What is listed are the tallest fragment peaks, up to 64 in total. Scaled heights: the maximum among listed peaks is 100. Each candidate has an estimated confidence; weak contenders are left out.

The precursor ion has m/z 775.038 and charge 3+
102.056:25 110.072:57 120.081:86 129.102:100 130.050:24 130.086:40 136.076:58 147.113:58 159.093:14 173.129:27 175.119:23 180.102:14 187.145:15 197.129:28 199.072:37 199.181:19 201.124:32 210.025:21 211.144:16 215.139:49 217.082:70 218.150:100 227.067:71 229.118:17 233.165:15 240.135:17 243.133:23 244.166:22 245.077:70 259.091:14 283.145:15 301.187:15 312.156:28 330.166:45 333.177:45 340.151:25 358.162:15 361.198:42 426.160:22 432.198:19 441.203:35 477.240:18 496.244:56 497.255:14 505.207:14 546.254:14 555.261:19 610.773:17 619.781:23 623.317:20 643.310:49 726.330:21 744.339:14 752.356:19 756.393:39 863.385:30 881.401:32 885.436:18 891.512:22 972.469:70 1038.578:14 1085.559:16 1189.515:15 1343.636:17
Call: [Acetyl]-DSIEKEHVEEISELFYDAK - 99%
Formula: C103H155N23O38; Matched intensity: 74%; Bond coverage: 15 of 18; From protein: RuvB-like 1 (RUVBL1, Q9Y265); Position in protein: 423-441
Fragment assignments: immonium E 102.056 | immonium H 110.072 | immonium F 120.081 | y1-H2O 129.102 | a1 130.050 | y1-NH3 130.086 | immonium Y 136.076 | y1 147.113 | y2-NH3 201.124 | int. IE-CO 215.139 | a2 217.082 | y2 218.150 | b2-H2O 227.067 | int. VE 229.118 | int. IE 243.133 | b2 245.077 | int. EE 259.091 | a3 330.166 | y3 333.177 | b3-H2O 340.151 | b3 358.162 | b7-H2O++ 432.198 | b7++ 441.203 | y4 496.244 | b9-H2O++ 546.254 | b9++ 555.261 | b10-H2O++ 610.773 | b10++ 619.781 | y5 643.310 | b6-H2O 726.330 | b6 744.339 | y6 756.393 | b7-H2O 863.385 | b7 881.401 | y7 885.436 | y8 972.469 | y9 1085.559 | y11 1343.636

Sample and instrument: The sample was prepared from Homo sapiens. The sample: material: ejaculated spermatozoa. Cleaved with trypsin. The spectra were recorded with HCD fragmentation.